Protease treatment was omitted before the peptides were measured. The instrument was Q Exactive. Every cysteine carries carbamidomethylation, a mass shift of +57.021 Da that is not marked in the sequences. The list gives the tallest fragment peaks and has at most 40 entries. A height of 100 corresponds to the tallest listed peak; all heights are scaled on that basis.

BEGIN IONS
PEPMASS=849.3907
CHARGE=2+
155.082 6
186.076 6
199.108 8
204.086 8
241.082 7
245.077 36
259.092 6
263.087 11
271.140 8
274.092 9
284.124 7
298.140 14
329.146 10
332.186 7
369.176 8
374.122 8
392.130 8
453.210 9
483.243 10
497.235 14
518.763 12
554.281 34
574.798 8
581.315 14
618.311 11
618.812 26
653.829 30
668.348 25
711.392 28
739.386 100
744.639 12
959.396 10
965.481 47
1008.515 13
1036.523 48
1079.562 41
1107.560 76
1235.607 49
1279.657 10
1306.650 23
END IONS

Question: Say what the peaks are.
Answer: y2 +ED (263.087) | y3 +E (392.130) | y9 (959.396) | b2 +GP (155.082) | b7 (581.315) | b8 +S (668.348) | b9 +A (739.386) | b11 +PE (965.481) | b11(2+) (483.243) | b12 +A (1036.523) | b12(2+) (518.763) | b13 +A (1107.560) | b13(2+) (554.281) | b14 +Q (1235.607) | b14(2+) (618.311) | b15 +A (1306.650) | b15(2+) (653.829) | y2-18 (245.077) | y3-18 (374.122) | a9 (711.392) | a13 (1079.562) | int. EE-18 (241.082) | int. EE (259.092) | int. AAQ (271.140) | int. APE (298.140) | int. QAE (329.146) | int. APEA (369.176) | int. PEAAQ (497.235)

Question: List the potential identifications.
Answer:
1. GPAGRAASAPEAAQAEED | confident, 99%

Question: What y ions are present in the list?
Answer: y2, y3 and y9.